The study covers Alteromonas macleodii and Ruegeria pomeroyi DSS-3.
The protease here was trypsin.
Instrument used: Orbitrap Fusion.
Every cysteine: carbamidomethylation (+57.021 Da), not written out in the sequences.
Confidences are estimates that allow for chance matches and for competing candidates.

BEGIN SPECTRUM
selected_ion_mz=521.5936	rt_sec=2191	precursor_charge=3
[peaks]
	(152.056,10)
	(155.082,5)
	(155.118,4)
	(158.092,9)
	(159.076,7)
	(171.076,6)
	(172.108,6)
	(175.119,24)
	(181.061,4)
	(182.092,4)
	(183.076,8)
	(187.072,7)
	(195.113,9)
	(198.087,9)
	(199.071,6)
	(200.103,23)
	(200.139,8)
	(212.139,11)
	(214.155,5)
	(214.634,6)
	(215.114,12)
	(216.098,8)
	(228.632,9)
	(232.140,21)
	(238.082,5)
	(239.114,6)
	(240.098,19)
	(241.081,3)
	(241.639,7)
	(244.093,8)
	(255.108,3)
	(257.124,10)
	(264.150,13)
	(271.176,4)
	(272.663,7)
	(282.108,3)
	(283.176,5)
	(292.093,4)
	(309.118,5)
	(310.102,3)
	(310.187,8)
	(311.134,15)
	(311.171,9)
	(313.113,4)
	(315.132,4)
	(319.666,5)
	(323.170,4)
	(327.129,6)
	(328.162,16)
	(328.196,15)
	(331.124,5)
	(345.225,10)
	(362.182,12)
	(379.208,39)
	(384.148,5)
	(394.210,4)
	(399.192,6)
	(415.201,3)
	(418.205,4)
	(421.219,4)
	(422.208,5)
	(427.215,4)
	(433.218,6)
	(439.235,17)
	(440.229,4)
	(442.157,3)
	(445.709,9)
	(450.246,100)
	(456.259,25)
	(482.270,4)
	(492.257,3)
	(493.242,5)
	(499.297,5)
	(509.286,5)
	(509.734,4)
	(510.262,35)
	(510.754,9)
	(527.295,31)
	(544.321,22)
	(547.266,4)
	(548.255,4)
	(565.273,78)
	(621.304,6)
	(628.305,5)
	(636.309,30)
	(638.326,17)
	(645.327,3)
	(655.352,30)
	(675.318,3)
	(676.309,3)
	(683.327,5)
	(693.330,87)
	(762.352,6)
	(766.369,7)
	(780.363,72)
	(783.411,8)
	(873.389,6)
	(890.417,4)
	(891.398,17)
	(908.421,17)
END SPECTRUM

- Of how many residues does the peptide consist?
  Peptide length = 15 residues.

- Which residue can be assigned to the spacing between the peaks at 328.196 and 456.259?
  Difference 128.063, in line with glutamine (Q) (residue mass 128.059).

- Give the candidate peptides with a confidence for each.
  KAQQAQQSGADAFGR
ID confidence: 99%

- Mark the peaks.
  158.092,y1-17
159.076,int(AD-28)
172.108,int(AQ-28)
175.119,y1
187.072,int(AD)
198.087,int(QS-18)
200.103,int(AQ)
200.139,b2
215.114,y2-17
216.098,int(QS)
228.632,b4^2
232.140,y2
244.093,int(GAD)
257.124,int(QQ)
264.150,b5^2
310.187,b3-18
311.171,b3-17
315.132,int(GADA)
319.666,b6-17^2
328.162,int(AQQ)
328.196,b3
331.124,int(SGAD)
362.182,y3-17
379.208,y3
427.215,b8-17^2
433.218,y4-17
445.709,y9-18^2
450.246,y4
456.259,b4
499.297,a5
509.286,b5-18
509.734,y10-18^2
510.262,b5-17
527.295,b5
547.266,y5-18
565.273,y5
636.309,y6
638.326,b6-17
655.352,b6
675.318,y7-18
676.309,y7-17
693.330,y7
762.352,y8-18
780.363,y8
783.411,b7
890.417,y9-18
891.398,y9-17
908.421,y9

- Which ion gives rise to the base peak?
  m/z 450.246, ion y4, the last 4 residues (AFGR), charge 1+.

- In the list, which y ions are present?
  y1, y2, y3, y4, y5, y6, y7, y8 and y9.

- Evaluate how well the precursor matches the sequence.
  We calculate m/z 521.5938, so the error is -0.5 ppm.

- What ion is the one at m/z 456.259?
  It is b4 at m/z 456.259: the first 4 residues (KAQQ), charge 1+.